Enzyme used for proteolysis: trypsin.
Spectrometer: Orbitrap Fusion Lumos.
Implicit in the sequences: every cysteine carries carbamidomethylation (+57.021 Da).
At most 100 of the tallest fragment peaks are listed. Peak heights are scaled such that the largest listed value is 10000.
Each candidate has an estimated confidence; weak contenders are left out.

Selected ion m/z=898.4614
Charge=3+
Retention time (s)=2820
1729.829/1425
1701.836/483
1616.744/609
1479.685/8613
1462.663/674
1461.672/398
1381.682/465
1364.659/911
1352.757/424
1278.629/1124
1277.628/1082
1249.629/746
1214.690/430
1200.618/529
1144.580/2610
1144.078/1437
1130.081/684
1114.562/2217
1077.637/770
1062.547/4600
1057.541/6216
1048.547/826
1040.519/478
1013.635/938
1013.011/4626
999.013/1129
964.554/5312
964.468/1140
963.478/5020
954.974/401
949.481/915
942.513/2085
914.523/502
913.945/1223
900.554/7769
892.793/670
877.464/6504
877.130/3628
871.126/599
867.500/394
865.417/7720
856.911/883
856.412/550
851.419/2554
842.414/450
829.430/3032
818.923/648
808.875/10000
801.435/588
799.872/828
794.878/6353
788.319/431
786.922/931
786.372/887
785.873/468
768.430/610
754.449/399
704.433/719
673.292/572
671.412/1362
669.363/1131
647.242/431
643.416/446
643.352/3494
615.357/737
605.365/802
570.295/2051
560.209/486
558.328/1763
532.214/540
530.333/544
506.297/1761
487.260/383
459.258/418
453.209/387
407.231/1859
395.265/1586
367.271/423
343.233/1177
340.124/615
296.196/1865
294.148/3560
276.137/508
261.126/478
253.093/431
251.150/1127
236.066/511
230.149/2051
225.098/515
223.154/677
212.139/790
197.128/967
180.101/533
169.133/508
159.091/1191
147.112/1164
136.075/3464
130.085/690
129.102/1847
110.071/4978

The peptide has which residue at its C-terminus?
It is lysine (K).

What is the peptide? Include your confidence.
  RTTAGGVWLDGYSDHLPVVVYLM(+15.99)K (near certain)

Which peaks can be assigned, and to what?
immonium H 110.071; y1-18 129.102; y1-17 130.085; immonium Y 136.075; y1 147.112; immonium W 159.091; int. PV-28 169.133; int. PV 197.128; int. HL-28 223.154; int. DH-28 225.098; y2-64 230.149; int. HL 251.150; int. DH 253.093; int. LM(+15.99) 261.126; y2-18 276.137; y2 294.148; int. PVV 296.196; int. SDH 340.124; y3-64 343.233; int. PVVV 395.265; y3 407.231; int. SDHL 453.209; b5 487.260; y4-64 506.297; int. PVVVY 558.328; y4 570.295; y5-64 605.365; a7 615.357; b7 643.352; y5 669.363; int. PVVVYL 671.412; y6-64 704.433; y6 768.430; y14-64^2 786.922; b15-18^2 799.872; a8 801.435; b15^2 808.875; y14^2 818.923; b8 829.430; b16-18^2 856.412; b16-17^2 856.911; b16^2 865.417; y7 867.500; parent-64^3 877.130; parent-64^3 iso1 877.464; parent-17^3 892.793; y8-64 900.554; b17^2 913.945; a9 914.523; b9 942.513; b18^2 963.478; y8 964.554; b19^2 1013.011; y9-64 1013.635; b10-17 1040.519; b10 1057.541; b20^2 1062.547; y9 1077.637; b11 1114.562; b21^2 1144.078; b21^2 iso1 1144.580; b22^2 1200.618; y10 1214.690; a12 1249.629; b12 1277.628; b12 iso1 1278.629; y12-64 1352.757; b13 1364.659; b14-18 1461.672; b14-17 1462.663; b14 1479.685; b15 1616.744; a16 1701.836; b16 1729.829

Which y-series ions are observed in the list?
y1, y2, y3, y4, y5, y6, y7, y8, y9, y10 and y14.

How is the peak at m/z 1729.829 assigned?
m/z 1729.829: b16, the first 16 residues (RTTAGGVWLDGYSDHL), charge 1+.

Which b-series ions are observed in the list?
b5, b7, b8, b9, b10, b11, b12, b13, b14, b15, b16, b17, b18, b19, b20, b21 and b22.

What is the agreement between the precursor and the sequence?
Using the theoretical m/z of 898.4634, one obtains an error of -2.2 ppm.